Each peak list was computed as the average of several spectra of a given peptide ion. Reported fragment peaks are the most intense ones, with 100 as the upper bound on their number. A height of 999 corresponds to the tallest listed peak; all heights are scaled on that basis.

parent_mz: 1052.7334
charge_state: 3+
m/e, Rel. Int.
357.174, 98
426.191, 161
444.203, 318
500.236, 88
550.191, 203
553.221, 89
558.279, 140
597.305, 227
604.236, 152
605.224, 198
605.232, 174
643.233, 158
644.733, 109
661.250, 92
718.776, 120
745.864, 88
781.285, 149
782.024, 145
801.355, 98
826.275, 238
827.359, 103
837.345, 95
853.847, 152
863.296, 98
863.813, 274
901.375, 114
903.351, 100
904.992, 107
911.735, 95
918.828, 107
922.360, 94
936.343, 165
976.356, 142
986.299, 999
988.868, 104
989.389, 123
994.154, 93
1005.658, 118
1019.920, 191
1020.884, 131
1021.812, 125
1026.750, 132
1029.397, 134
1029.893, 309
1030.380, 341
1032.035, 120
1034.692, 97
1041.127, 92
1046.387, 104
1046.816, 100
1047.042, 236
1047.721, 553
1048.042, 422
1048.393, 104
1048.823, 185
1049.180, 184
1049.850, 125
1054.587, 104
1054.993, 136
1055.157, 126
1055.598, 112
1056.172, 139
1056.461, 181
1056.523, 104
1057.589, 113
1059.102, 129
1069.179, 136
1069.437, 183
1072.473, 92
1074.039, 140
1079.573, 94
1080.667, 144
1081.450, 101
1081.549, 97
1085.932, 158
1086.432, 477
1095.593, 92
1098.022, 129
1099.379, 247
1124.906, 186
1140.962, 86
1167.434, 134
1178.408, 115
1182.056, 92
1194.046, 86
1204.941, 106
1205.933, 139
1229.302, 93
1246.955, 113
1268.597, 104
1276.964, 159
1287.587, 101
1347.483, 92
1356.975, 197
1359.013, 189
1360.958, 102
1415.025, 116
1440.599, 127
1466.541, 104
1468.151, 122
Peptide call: DNTLC[+57.0215]GSC[+57.0215]GTNDGKDEFWIC[+57.0215]C[+57.0215]DSC[+57.0215]ER
Reliability: 90%
Next best: n/a
Calculated monoisotopic mass: 3155.1784 Da
Matched intensity: 33%
Bond coverage: 12 of 25
Order not fixed by the main ion series: D1-N2, T3-L4, G9-N11, D12-D15, E16-F17, C21-R26
Interpreted peaks: 826.275 y6+ | 986.299 y7+ | 1099.379 y8+ | 550.191 y8++ | 643.233 y9++ | 781.285 y11++ | 988.868 y15++ | 1124.906 y18++ | 1204.941 y19++ | 1276.964 y21++ | 1356.975 y22++ | 976.356 y24+++ | 444.203 b4+ | 604.236 b5+ | 661.250 b6+ | 936.343 b17++ | 1029.397 b18++ | 1085.932 b19++ | 922.360 y14-H2O++ | 426.191 b4-H2O+ | 1020.884 b18-NH3++ | 1047.042 p-NH3+++ | 1029.893 b18++ 13C | 1030.380 b18++ 13C2

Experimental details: Taxon: Zea mays. Fragmentation used: CID.